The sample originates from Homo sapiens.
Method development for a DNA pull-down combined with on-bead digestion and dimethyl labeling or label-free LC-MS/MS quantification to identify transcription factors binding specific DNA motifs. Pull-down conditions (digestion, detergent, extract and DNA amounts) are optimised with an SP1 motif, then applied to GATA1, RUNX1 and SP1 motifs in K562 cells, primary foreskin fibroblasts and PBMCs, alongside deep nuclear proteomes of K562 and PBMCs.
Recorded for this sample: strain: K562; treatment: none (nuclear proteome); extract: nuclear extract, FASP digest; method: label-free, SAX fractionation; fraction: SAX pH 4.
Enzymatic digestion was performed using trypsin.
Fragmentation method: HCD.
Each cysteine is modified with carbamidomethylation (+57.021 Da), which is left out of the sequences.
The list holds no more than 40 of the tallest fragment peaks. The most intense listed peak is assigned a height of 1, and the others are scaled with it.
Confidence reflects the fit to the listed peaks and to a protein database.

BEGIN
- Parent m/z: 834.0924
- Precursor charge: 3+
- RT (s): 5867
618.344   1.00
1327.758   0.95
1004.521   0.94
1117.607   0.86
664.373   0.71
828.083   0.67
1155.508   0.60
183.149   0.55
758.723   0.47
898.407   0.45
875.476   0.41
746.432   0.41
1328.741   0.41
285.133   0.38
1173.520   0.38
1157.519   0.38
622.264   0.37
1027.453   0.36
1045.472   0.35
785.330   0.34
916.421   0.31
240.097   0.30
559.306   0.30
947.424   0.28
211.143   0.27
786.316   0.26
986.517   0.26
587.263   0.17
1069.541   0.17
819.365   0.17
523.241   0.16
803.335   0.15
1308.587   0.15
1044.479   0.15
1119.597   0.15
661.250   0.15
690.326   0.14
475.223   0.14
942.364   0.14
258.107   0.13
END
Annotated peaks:
  618.344 y6
  1327.758 y12
  1004.521 y9
  1117.607 y10
  664.373 y12++
  828.083 precursor-H2O+++
  1155.508 b9-H2O
  183.149 internal PI-CO
  758.723 y19+++
  898.407 b7-H2O
  875.476 y8
  746.432 y7
  285.133 internal HF
  1173.520 b9
  622.264 b5-H2O
  1027.453 b8-H2O
  1045.472 b8
  785.330 b6-H2O
  916.421 b7
  240.097 internal EQ-H2O
  559.306 y10++
  211.143 internal PI
  986.517 y9-H2O
  587.263 b9++
  523.241 b8++
  803.335 b6
  258.107 internal EQ
Likeliest peptide: EPHFEYIEQPIIEEKPSLSSK
Confidence in the match: fairly confident
Mods: none
Formula: C114H174N26O37
Calculated monoisotopic mass: 2499.2533 Da
Mass error: +0.8 ppm
Intensity explained: 82%
Bonds covered: 10 of 20
Species: Homo sapiens